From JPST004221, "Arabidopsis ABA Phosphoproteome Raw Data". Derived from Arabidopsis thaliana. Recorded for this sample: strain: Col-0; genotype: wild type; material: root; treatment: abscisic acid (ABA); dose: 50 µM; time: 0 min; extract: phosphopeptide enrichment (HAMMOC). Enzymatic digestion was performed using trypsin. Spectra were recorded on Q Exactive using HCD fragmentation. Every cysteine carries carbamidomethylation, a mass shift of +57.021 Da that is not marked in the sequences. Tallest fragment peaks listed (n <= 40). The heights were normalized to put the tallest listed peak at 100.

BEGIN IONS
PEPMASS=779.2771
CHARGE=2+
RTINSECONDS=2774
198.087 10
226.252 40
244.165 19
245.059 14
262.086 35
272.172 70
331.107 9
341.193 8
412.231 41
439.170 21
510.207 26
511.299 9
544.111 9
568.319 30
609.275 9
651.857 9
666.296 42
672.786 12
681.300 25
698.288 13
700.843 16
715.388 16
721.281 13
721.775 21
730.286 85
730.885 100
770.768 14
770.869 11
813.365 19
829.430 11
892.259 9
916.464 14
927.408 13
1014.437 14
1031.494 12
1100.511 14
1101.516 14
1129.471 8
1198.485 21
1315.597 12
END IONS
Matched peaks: 272.17 (y2 +PR), 439.17 (y3 +S[+79.9663]), 510.21 (y4 +A), 609.28 (y5 +V), 666.30 (y6 +G), 813.37 (y7 +F), 927.41 (y8 +N), 1014.44 (y9 +S), 1129.47 (y10 +D), 262.09 (b2 +M[+15.9949]N), 544.11 (b4 +S[+79.9663]D), 892.26 (b7 +SNF), 341.19 (y3-H3PO4), 412.23 (y4-H3PO4), 511.30 (y5-H3PO4), 568.32 (y6-H3PO4), 715.39 (y7-H3PO4), 829.43 (y8-H3PO4), 916.46 (y9-H3PO4), 1031.49 (y10-H3PO4), 1198.49 (y11-H3PO4), 198.09 (b2-CH4SO), 245.06 (b2-NH3), 331.11 (b3-H3PO4), 730.29 (p-H3PO4 2+), 770.77 (p-NH3 2+)
Peptide matches:
1. M[+15.9949]NS[+79.9663]DSNFGVAS[+79.9663]PR	99%
Formula: C56H90N18O28P2S
Mass error: +1.8 ppm
Matched intensity: 64%
Cleavages seen: 10 of 12
Neutral mass: 1556.540 Da
Order not fixed by the main ion series: M1-N2, P12-R13